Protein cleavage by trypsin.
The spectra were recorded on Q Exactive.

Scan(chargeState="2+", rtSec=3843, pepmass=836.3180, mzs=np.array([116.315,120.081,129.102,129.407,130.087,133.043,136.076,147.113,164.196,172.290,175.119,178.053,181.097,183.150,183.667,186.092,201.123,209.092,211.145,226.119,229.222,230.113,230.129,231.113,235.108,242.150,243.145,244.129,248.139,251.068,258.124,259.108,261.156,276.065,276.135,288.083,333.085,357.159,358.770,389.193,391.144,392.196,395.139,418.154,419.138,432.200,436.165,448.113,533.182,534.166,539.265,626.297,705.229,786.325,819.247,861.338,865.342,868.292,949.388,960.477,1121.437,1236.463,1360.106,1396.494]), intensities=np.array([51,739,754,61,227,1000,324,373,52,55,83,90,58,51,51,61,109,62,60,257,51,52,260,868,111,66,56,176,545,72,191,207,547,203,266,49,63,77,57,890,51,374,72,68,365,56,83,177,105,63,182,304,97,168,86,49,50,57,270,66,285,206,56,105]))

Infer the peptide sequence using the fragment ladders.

With m/z 836.3180 and charge 2+, the precursor has a neutral mass of 1670.621 Da.

The y ladder begins at 19.018 (water plus a proton) and is read from the C-terminus:
y1 147.113: +128.095 = K
y2 261.156: +114.043 = N
y3 392.196: +131.040 = M
y4 539.265: +147.069 = F
y5 626.297: +87.032 = S
y6 786.325: +160.028 = C(+57.02)
y7 949.388: +163.063 = Y
y9 1121.437: +172.049 = a gap consistent with D + G
y10 1236.463: +115.026 = D
y11 1396.494: +160.031 = C(+57.02)
Remaining mass between the last y ion and MH+: 275.13 = a gap consistent with F + Q, or K + M(+15.99)

b ions, from the N-terminus, starting at a proton (1.007):
b2 276.135: +275.128 = a gap consistent with F + Q, or K + M(+15.99)
b3 436.165: +160.030 = C(+57.02)

Partial sequence: <275.128>C(+57.02)D<172.049>YC(+57.02)SFMNK.

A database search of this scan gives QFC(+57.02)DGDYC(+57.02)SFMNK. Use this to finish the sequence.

- QF: calculated 275.127, observed 275.128
- GD: calculated 172.048, observed 172.049
The whole peptide comes to 1670.616 Da, against 1670.621 measured.

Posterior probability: 0.99
Labelled peaks: 120.081 = F immonium | 129.102 = y1-18 | 130.087 = y1-17 | 133.043 = C(cam) immonium | 136.076 = Y immonium | 147.113 = y1 | 235.108 = internal-SF | 243.145 = y2-18 | 244.129 = y2-17 | 248.139 = a2 | 258.124 = b2-18 | 259.108 = b2-17 | 261.156 = y2 | 276.065 = internal-C(+57.02)D | 276.135 = b2 | 288.083 = internal-DGD | 333.085 = internal-C(+57.02)DG | 392.196 = y3 | 395.139 = internal-C(+57.02)SF | 418.154 = b3-18 | 419.138 = b3-17 | 436.165 = b3 | 448.113 = internal-C(+57.02)DGD | 533.182 = b4-18 | 534.166 = b4-17 | 539.265 = y4 | 626.297 = y5 | 705.229 = b6-18 | 786.325 = y6 | 868.292 = b7-18 | 949.388 = y7 | 1121.437 = y9 | 1236.463 = y10 | 1396.494 = y11